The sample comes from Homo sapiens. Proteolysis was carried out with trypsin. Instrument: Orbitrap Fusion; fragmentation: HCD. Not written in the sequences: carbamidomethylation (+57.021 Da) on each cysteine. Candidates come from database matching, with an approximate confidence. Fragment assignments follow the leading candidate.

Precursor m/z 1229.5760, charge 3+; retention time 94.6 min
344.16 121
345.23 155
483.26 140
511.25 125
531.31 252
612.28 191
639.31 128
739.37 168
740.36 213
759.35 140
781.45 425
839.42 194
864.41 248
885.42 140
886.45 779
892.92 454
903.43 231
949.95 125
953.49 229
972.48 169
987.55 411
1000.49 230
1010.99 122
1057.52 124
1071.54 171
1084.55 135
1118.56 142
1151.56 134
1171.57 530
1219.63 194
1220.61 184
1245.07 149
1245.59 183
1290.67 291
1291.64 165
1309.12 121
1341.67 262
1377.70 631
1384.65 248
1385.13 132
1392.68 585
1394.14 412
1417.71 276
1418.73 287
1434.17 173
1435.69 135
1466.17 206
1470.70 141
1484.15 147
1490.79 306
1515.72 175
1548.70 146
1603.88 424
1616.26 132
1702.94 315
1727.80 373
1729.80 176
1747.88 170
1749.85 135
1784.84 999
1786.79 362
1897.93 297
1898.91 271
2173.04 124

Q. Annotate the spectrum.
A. 345.23 = y3, 531.31 = y4, 781.45 = y6, 953.49 = y8, 1084.55 = y9, 1171.57 = y10, 1341.67 = y12, 1470.70 = y13, 1727.80 = y15, 864.41 = y15++, 1784.84 = y16, 892.92 = y16++, 1897.93 = y17, 2173.04 = y19, 1151.56 = y20++, 1392.68 = y24++, 1466.17 = y25++, 1515.72 = y26++, 903.43 = b9, 1000.49 = b10, 1071.54 = b11, 1434.17 = y25-CH4SO++, 511.25 = b6-NH3, 639.31 = b7-H2O, 739.37 = b8-NH3, 885.42 = b9-H2O, 344.16 = internal AGTN, 612.28 = internal PAQWE, 759.35 = internal PAQWEF

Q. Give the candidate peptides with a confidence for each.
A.
1. IAGTNAEVM[+15.9949]PAQWEFQIGPCEGISMGDHLWVAR 90%
Probably co-isolated: LNSNTQVVLLSATMPSDVLEVTK [z=2] - 987.55 = y9, 1219.63 = y11, 1290.67 = y12, 1377.70 = y13, 1490.79 = y14, 1603.88 = y15, 1702.94 = y16